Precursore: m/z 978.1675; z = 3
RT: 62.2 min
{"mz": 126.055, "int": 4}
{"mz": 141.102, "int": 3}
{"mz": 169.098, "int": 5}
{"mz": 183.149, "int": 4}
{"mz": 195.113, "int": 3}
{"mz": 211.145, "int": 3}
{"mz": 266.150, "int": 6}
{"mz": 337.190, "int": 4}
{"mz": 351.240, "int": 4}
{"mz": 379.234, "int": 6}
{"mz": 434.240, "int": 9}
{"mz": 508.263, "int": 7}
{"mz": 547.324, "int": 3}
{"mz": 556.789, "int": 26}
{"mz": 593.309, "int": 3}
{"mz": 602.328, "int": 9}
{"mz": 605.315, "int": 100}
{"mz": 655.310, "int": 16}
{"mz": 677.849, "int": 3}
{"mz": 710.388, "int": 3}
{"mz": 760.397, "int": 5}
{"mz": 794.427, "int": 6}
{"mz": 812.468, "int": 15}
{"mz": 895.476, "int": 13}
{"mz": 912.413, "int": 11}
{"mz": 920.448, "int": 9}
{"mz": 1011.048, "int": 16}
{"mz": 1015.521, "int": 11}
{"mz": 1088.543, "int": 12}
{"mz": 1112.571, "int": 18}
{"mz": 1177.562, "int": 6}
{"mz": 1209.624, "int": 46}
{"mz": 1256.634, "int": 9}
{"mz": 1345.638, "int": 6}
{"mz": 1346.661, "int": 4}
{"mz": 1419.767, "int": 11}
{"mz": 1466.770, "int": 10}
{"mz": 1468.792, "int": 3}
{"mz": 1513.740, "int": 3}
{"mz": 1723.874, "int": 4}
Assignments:
141.102	int(PA-CO)
169.098	int(PA)
183.149	int(PL-CO)
195.113	int(PP)
211.145	int(PL)
266.150	int(PPA)
337.190	int(PAPA)
379.234	int(PAPL)
434.240	int(PPAPA)
508.263	y10++
547.324	int(PAPAPL)
556.789	y11++
605.315	y12++
655.310	int(PPPAYE)
710.388	y14++
760.397	y7
794.427	y16++
912.413	b8
1011.048	y21++
1015.521	y10
1112.571	y11
1177.562	b11
1209.624	y12
1345.638	b13
1419.767	y14
1513.740	b15
1723.874	b17
Likeliest peptide: EQPPPAYEPPAPAPAPLPPPSAPSVQSSR
Estimated confidence: 0.90
Molecular formula: C133H202N34O41; Monoisotopic mass: 2931.4767 Da; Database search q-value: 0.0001

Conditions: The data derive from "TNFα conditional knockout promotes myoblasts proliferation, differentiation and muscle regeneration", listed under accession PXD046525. Sampled organism(s): Mus musculus. enzyme=trypsin. Run on Orbitrap Exploris 480, fragmented with HCD.